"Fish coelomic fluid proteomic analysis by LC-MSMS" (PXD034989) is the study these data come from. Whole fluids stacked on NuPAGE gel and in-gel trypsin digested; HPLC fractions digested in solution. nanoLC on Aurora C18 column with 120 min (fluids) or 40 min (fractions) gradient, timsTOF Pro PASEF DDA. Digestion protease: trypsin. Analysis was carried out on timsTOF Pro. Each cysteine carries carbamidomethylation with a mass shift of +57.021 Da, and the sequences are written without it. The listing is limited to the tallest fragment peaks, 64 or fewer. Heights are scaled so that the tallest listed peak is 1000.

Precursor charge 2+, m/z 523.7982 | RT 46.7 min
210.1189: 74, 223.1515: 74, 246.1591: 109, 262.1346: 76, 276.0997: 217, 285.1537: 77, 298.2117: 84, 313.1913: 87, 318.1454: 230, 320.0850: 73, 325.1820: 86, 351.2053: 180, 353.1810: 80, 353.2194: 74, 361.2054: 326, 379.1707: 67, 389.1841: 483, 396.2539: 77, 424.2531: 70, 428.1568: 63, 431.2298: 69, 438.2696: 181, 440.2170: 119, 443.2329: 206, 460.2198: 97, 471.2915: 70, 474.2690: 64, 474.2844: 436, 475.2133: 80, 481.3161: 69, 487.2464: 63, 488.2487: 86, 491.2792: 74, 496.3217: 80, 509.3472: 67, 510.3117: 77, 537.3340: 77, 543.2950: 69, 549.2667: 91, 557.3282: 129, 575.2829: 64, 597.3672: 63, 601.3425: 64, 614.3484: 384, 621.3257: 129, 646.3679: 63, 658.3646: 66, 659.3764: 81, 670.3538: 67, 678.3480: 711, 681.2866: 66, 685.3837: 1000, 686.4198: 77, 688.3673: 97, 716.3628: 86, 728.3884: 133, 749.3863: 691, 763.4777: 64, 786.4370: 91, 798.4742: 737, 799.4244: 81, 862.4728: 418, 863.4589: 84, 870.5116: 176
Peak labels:
y_2 +DK	262.1346
y_3 +V	361.2054
y_4 +L	474.2844
y_5 +M[Oxidation]	621.3257
y_6 +G	678.3480
y_7 +A	749.3863
y_8 +L	862.4728
b_3 +LAL	298.2117
y_5-CH4SO	557.3282
y_6-CH4SO	614.3484
y_7-CH4SO	685.3837
y_8-CH4SO	798.4742
internal-AGM[Oxidation]	276.0997
internal-GM[Oxidation]L	318.1454
internal-LAGM[Oxidation]	389.1841
Putative peptide: LALAGM[Oxidation]LVDK (confidence 0.99)
PTMs: oxidation on M6
Calculated monoisotopic mass: 1045.5842 Da
Error: -2.2 ppm
Share of listed intensity explained: 59%
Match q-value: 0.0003
Precursor neutral mass: 1045.582 Da
Residues whose order the peaks leave open: L1-A2, D9-K10